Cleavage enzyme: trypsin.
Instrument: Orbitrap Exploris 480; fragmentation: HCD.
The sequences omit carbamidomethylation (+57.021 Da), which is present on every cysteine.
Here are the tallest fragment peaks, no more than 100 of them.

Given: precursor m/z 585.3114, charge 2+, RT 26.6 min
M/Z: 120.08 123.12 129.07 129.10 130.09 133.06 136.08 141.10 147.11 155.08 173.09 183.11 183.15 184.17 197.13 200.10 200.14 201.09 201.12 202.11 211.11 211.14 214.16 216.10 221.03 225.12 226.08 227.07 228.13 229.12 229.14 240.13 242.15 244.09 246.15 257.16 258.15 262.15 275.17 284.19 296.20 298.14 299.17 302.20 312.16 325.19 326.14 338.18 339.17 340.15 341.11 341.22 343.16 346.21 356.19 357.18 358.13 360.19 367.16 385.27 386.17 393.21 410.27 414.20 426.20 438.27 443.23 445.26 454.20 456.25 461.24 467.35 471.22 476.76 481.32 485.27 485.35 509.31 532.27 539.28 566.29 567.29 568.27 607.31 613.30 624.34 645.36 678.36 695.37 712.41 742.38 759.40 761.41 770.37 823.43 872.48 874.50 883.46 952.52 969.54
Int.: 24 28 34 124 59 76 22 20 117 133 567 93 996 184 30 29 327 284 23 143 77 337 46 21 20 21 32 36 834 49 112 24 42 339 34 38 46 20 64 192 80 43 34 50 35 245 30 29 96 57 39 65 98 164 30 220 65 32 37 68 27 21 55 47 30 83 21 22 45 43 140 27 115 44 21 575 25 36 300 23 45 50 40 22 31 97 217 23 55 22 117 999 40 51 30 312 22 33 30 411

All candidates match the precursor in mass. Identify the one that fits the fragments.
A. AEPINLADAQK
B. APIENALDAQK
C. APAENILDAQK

The peptide is AEPINLADAQK (A).

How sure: high
Ions assigned: 147.11 y1, 275.17 y2, 346.21 y3, 461.24 y4, 532.27 y5, 645.36 y6, 759.40 y7, 872.48 y8, 969.54 y9, 485.27 y9++, 201.09 b2, 298.14 b3, 129.10 y1-H2O, 130.09 y1-NH3, 257.16 y2-H2O, 258.15 y2-NH3, 443.23 y4-H2O, 742.38 y7-NH3, 952.52 y9-NH3, 476.76 y9-NH3++, 393.21 b4-H2O, 173.09 a2, 299.17 NLA internal, 325.19 PIN internal, 341.22 INL internal, 386.17 ADAQ internal, 414.20 NLAD internal, 438.27 PINL internal, 509.31 PINLA internal, 624.34 PINLAD internal